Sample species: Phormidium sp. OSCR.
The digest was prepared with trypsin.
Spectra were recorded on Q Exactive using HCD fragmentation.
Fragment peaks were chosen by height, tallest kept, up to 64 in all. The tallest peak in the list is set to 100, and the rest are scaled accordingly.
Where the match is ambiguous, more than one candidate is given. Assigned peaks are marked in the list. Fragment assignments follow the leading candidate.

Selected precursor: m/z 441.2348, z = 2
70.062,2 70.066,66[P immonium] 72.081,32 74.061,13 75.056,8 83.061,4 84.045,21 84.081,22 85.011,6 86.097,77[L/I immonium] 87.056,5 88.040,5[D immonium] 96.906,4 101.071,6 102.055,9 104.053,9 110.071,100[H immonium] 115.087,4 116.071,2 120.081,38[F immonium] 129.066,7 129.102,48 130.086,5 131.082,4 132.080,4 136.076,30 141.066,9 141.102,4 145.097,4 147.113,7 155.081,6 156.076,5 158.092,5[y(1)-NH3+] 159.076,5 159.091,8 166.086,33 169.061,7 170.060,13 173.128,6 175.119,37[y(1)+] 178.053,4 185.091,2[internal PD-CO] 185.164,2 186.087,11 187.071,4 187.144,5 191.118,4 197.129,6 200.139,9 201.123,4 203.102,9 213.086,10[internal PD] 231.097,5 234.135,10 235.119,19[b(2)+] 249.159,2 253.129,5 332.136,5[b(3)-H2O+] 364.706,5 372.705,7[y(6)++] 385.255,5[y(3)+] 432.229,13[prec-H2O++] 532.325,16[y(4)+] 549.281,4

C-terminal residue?
Arginine, written R.

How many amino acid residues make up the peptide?
Number of residues: 7.

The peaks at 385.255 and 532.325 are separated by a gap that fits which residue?
Between the peaks lies a gap of 147.070, matching phenylalanine (F), for which the residue mass is 147.068.

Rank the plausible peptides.
HPDFPIR (prob. 0.95)